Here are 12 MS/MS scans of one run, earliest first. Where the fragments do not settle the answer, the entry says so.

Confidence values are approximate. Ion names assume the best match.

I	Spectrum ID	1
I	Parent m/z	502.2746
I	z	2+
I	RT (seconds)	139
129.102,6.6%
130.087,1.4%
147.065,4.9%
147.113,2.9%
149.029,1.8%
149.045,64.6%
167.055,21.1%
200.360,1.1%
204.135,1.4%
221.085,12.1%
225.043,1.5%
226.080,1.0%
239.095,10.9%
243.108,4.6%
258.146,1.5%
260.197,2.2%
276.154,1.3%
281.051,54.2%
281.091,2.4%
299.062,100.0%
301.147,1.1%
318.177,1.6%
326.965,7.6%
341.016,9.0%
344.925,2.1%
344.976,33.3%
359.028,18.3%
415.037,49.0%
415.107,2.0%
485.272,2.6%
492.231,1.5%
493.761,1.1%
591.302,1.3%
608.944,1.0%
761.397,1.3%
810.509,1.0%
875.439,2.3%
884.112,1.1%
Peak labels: 147.113 y1+, 276.154 y2+, 492.231 y4+, 591.302 y5+, 761.397 y7+, 875.439 y8+, 129.102 y1-H2O+, 130.087 y1-NH3+, 258.146 y2-H2O+, 493.761 precursor-NH3++
Proposed sequence: KNAVVSEEK
ID confidence: high
Competing matches: nothing close
Matched intensity: 5%; Order not fixed by the main ion series: A3-V4, S6-E7

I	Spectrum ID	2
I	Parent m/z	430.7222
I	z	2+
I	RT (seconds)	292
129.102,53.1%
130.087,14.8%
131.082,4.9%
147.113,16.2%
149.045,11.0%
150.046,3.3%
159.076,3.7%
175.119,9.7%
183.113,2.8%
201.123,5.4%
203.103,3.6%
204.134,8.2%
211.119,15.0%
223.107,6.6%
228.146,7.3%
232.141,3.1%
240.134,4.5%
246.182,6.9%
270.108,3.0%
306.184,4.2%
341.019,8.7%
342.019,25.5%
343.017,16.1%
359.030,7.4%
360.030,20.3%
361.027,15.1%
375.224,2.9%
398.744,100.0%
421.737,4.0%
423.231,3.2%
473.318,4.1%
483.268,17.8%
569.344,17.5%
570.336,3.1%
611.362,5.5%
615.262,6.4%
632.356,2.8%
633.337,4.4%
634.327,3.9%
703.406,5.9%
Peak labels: 147.113 y1+, 246.182 y2+, 375.224 y3+, 632.356 y5+, 615.262 b5+, 129.102 y1-H2O+, 130.087 y1-NH3+
Proposed sequence: (ac)-GEKEEVK
ID confidence: high
Competing matches: nothing close
Matched intensity: 22%; Order not fixed by the main ion series: G1-E2, K3-E4

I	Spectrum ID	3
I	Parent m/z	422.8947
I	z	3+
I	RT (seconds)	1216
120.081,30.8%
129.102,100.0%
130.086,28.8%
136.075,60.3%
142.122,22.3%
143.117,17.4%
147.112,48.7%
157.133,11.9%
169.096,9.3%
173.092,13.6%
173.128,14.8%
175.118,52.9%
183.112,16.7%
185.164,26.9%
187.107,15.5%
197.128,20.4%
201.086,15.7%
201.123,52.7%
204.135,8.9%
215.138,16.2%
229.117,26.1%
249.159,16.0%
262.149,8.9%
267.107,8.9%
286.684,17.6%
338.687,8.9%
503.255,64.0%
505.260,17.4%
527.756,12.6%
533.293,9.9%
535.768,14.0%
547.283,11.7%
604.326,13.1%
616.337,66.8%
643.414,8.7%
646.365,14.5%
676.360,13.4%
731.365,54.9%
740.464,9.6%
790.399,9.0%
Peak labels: 175.118 y1+, 547.283 y5+, 790.399 y7+, 527.756 y9++, 185.164 a2+, 136.075 imm. Y
Proposed sequence: VLYTDKDVSAR
ID confidence: high
Competing matches: nothing close
Matched intensity: 18%; Order not fixed by the main ion series: V1-L2, Y3-T4, D5-K6, D7-A10

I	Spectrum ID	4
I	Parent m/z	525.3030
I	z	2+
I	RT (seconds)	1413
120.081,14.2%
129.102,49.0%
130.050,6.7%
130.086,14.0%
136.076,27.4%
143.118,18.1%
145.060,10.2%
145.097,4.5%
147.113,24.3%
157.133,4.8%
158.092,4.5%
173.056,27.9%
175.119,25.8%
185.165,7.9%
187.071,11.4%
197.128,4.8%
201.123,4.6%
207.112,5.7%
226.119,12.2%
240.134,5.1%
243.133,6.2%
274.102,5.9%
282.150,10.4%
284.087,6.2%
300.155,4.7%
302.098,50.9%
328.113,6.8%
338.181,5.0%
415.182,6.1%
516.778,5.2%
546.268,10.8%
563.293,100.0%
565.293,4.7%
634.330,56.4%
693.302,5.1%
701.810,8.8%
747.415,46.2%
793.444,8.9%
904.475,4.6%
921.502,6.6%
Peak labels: 147.113 y1+, 793.444 y6+, 921.502 y7+, 129.102 y1-H2O+, 130.086 y1-NH3+, 904.475 y7-NH3+, 240.134 b2-NH3+, 136.076 imm. Y
Proposed sequence: KQLEQYLK
ID confidence: high
Competing matches: nothing close
Matched intensity: 22%; Order not fixed by the main ion series: L3-L7

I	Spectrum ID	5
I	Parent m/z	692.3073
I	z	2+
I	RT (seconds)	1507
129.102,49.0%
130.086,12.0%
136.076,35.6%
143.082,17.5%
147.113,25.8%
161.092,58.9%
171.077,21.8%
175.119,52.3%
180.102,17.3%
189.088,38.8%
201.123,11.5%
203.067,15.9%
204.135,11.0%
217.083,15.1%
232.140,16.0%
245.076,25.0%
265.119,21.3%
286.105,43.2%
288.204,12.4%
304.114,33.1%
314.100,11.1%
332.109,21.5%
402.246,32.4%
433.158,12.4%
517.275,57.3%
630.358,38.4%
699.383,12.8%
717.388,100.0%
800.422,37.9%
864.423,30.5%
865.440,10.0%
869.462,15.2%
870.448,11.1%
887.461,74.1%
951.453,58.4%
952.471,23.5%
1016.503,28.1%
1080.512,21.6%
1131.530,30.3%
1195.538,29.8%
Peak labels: 175.119 y1+, 288.204 y2+, 402.246 y3+, 517.275 y4+, 630.358 y5+, 717.388 y6+, 864.423 y7+, 951.453 y8+, 1080.512 y9+, 1195.538 y10+, 189.088 b2+, 304.114 b3+, 433.158 b4+, 699.383 y6-H2O+, 887.461 y8-CH4SO+, 1016.503 y9-CH4SO+, 1131.530 y10-CH4SO+, 171.077 b2-H2O+, 286.105 b3-H2O+, 161.092 a2+, 201.123 internal SI, 203.067 internal SD, 217.083 internal ES, 245.076 internal DE, 314.100 internal SDE-H2O, 332.109 internal SDE
Proposed sequence: TSDESM(ox)SIDNLR
ID confidence: very high
Competing matches: nothing close
Matched intensity: 75%; Order not fixed by the main ion series: T1-S2

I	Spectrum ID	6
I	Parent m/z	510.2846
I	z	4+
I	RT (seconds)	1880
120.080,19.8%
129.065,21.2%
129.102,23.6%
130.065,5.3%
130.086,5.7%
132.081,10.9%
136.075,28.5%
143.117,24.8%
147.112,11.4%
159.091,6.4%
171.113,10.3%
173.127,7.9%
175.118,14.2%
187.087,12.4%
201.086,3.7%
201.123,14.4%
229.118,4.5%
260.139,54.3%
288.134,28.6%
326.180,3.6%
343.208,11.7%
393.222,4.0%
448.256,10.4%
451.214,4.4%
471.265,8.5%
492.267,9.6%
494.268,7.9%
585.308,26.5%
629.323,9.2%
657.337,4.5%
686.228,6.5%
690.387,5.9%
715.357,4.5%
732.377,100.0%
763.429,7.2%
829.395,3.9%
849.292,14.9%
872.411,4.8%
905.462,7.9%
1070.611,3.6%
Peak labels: 147.112 y1+, 732.377 y7+, 1070.611 y10+, 763.429 y14++, 229.118 b2+, 129.102 y1-H2O+, 130.086 y1-NH3+, 715.357 y7-NH3+, 201.123 a2+
Proposed sequence: VEAVNPTKEPLKSDLVNGK
ID confidence: high
Competing matches: nothing close
Matched intensity: 31%; Order not fixed by the main ion series: V1-E2, A3-N5, P6-E9, P10-K12, S13-G18

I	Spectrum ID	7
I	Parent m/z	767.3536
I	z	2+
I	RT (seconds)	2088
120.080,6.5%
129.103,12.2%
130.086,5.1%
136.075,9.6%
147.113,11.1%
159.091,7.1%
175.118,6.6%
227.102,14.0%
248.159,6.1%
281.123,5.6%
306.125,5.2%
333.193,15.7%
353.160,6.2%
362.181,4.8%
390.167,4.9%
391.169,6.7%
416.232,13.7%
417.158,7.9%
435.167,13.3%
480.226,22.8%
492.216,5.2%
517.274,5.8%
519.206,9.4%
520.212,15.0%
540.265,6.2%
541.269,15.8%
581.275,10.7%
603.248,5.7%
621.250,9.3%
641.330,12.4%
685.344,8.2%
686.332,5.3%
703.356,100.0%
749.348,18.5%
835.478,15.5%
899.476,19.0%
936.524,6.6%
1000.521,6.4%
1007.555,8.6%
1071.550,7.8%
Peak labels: 147.113 y1+, 641.330 y5+, 129.103 y1-H2O+, 130.086 y1-NH3+, 120.080 imm. F, 136.075 imm. Y
Proposed sequence: GAGGFSNSSQPFSYK
ID confidence: low
Competing matches: nothing close

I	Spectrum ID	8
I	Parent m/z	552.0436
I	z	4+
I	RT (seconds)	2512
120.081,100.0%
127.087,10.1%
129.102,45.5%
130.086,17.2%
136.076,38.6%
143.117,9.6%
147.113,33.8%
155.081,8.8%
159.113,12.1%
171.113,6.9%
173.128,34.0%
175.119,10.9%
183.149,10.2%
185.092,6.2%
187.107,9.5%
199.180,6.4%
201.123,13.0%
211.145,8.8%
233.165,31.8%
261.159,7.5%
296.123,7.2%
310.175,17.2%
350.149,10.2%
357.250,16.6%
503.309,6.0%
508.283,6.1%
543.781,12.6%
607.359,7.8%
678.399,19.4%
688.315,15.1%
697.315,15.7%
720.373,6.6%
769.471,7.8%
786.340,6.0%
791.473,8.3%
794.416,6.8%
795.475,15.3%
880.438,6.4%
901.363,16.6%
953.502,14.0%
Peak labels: 147.113 y1+, 357.250 y3+, 795.475 y6+, 503.309 y8++, 187.107 b2+, 129.102 y1-H2O+, 130.086 y1-NH3+, 159.113 a2+, 173.128 internal SI-CO, 183.149 internal PL-CO, 201.123 internal SI, 211.145 internal PL, 120.081 imm. F, 136.076 imm. Y
Proposed sequence: VSISSNRPEDDPLYFKPIK
ID confidence: high
Competing matches: nothing close
Matched intensity: 56%; Order not fixed by the main ion series: V1-S2, I3-D11, P12-L13, Y14-K16, P17-I18

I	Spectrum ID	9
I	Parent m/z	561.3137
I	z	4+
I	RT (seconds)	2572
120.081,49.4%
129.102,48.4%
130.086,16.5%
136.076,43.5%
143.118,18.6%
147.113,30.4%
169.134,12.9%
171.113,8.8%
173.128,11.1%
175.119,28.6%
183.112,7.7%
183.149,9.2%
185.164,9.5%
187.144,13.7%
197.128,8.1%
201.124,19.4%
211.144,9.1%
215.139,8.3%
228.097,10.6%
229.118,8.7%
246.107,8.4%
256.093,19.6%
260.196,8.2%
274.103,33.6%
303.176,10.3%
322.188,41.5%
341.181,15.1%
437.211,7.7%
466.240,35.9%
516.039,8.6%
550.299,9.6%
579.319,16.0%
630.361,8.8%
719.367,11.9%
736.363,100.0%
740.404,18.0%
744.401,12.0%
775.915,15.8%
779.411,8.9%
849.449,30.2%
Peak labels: 175.119 y1+, 303.176 y3+, 466.240 y4+, 579.319 y5+, 211.144 b2+, 630.361 b11++, 740.404 b13++, 775.915 b14++, 183.149 a2+, 136.076 imm. Y
Proposed sequence: IPQKPVRPVDEYGALIYAGR
ID confidence: high
Competing matches: nothing close
Matched intensity: 25%; Order not fixed by the main ion series: I1-P2, Q3-E11, Y12-G13, A18-G19
Further peaks fit a co-eluting peptide: DGTIGELDFR (2+, m/z 561.77): 274.103 b3+, 322.188 y2+, 437.211 y3+, 550.299 y4+, 736.363 y6+, 849.449 y7+

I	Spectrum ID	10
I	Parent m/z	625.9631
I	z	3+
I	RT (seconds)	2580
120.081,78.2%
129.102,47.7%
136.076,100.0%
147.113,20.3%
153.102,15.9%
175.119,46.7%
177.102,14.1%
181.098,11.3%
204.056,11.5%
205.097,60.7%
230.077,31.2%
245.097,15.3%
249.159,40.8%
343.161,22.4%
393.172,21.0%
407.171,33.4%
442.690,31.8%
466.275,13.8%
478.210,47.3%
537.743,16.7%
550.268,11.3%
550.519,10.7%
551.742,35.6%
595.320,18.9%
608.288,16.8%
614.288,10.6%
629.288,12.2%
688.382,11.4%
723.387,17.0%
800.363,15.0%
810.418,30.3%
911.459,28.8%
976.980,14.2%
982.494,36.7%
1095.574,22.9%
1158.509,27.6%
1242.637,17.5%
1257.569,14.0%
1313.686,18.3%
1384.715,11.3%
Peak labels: 175.119 y1+, 614.288 y4+, 1158.509 y9+, 1257.569 y10+, 629.288 y10++, 800.363 y13++, 249.159 a2+, 343.161 internal IDN, 120.081 imm. F, 136.076 imm. Y
Proposed sequence: YIDNLVGDEKDFYER
ID confidence: high
Competing matches: nothing close
Matched intensity: 35%; Order not fixed by the main ion series: Y1-I2, D3-L5, G7-D11, F12-E14
Further peaks fit a co-eluting peptide: FGVPM(ox)GYGGPHAAFLATSQEYKR (4+, m/z 625.81): 205.097 b2+, 466.275 y3+, 595.320 y4+, 911.459 y7+, 982.494 y8+, 1095.574 y9+, 1242.637 y10+, 1313.686 y11+, 1384.715 y12+

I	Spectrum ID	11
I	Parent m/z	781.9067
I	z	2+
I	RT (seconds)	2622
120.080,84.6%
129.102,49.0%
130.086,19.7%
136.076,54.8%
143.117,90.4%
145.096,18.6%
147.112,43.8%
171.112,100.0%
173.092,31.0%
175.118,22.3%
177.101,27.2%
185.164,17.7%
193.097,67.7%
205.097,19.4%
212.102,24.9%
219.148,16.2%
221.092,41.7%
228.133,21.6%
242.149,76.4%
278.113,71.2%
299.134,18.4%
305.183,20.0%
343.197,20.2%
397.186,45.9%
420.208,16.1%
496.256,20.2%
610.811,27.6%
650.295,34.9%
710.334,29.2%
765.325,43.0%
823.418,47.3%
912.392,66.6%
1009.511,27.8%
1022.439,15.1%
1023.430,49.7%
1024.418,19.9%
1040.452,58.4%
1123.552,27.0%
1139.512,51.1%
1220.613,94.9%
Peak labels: 147.112 y1+, 1220.613 y12+, 610.811 y12++, 242.149 b2+, 343.197 b3+, 129.102 y1-H2O+, 130.086 y1-NH3+, 120.080 imm. F
Proposed sequence: (ac)-AKTGVFDSDPTAIAK
ID confidence: low
Competing matches: nothing close
Further peaks fit a co-eluting peptide: GYGFVQFDTEDSAK (2+, m/z 782.35): 221.092 b2+, 278.113 b3+, 305.183 y3+, 420.208 y4+, 650.295 y6+, 765.325 y7+, 912.392 y8+, 1040.452 y9+, 1139.512 y10+

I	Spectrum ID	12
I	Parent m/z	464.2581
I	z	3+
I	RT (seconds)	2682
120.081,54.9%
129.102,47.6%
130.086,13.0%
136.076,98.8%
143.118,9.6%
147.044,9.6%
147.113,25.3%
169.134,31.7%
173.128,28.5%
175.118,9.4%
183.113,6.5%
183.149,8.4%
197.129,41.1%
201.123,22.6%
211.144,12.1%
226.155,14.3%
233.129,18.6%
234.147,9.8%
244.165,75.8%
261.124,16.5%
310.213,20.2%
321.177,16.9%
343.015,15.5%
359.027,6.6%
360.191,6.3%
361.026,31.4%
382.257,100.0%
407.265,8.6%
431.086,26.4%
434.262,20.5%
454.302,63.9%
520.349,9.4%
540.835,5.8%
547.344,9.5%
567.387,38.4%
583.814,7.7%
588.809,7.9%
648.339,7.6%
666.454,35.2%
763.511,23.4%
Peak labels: 147.113 y1+, 234.147 y2+, 321.177 y3+, 434.262 y4+, 547.344 y5+, 129.102 y1-H2O+, 130.086 y1-NH3+, 201.123 a2+, 120.081 imm. F
Proposed sequence: DLKPENFLLSSK
ID confidence: high
Competing matches: nothing close
Matched intensity: 22%; Order not fixed by the main ion series: D1-F7

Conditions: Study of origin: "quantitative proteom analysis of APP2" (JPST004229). Source organism: Arabidopsis thaliana. Digested with trypsin. Acquisition details: instrument Orbitrap Exploris 480, fragmentation HCD.